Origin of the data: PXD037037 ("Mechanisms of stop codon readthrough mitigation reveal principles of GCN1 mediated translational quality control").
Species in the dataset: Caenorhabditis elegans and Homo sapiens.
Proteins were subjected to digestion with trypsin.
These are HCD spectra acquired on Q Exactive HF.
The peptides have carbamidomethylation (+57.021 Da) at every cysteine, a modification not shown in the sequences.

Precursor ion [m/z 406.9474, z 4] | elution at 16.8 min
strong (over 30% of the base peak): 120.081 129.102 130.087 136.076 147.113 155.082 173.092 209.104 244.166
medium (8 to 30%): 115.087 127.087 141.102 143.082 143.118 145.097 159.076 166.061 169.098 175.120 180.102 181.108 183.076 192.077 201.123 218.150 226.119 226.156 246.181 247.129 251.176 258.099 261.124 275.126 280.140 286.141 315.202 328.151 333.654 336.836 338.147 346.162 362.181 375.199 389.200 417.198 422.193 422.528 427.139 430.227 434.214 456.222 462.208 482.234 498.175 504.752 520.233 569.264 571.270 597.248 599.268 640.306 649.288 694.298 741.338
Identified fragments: 147.113: y1+, 244.166: y2+, 315.202: y3+, 741.338: y6+, 456.222: y8++, 504.752: y9++, 336.836: y9+++, 129.102: y1-H2O+, 130.087: y1-NH3+, 226.156: y2-H2O+, 183.076: b2-H2O+, 462.208: b5-H2O+, 599.268: b6-H2O+, 173.092: a2+, 280.140: int AAH, 338.147: int EHA, 346.162: int AHH, 417.198: int AAHH, 427.139: int CEH, 498.175: int CEHA, 694.298: int PAVCEH
Best hit: EAAAHHPAVCEHAPK
Assignment confidence: high
Modifications: only the fixed ones
Elemental formula: C69H105N23O21S
Calculated monoisotopic mass: 1623.7576 Da
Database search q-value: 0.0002
Protein match: CCHC-type domain-containing protein (CELE_F15D4.5, Q93513)
Protein positions: 449-463
Neutral mass: 1623.760 Da
Stretches of unproven order: E1-H6, A8-V9, C10-H12